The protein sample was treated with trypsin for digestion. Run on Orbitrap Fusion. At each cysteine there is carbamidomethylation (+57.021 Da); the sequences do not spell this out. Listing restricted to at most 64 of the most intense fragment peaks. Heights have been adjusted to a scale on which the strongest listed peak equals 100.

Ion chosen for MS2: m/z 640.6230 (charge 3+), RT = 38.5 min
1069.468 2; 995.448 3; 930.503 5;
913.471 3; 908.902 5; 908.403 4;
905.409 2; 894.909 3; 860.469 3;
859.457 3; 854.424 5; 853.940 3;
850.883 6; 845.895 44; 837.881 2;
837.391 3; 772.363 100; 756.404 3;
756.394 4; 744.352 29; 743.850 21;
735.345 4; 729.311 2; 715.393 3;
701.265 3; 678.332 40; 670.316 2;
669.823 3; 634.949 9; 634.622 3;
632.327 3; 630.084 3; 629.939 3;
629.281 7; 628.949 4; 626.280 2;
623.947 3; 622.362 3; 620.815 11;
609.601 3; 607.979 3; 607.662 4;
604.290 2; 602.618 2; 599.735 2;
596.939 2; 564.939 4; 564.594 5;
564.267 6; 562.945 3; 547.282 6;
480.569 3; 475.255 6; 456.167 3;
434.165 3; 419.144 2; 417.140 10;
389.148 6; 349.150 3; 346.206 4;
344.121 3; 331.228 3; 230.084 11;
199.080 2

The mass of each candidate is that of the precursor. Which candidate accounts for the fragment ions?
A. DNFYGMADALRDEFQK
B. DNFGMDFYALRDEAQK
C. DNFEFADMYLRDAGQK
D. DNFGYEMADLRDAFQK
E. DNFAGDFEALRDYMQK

B; DNFGMDFYALRDEAQK.

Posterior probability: 99%
Marked peaks:
ion	m/z
y3	346.21
a3	349.15
b4-NH3	417.14
b4	434.17
y4	475.26
y9²⁺	547.28
y14³⁺	564.27
y10²⁺	620.82
prec-H2O³⁺	634.62
prec-NH3³⁺	634.95
y11-NH3²⁺	669.82
y11²⁺	678.33
y12-NH3²⁺	735.35
y12²⁺	743.85
y12²⁺ isotope	744.35
y13²⁺	772.36
y14-NH3²⁺	837.39
y14²⁺	845.90
y7	859.46
y7 isotope	860.47
y8-NH3	913.47
y8	930.50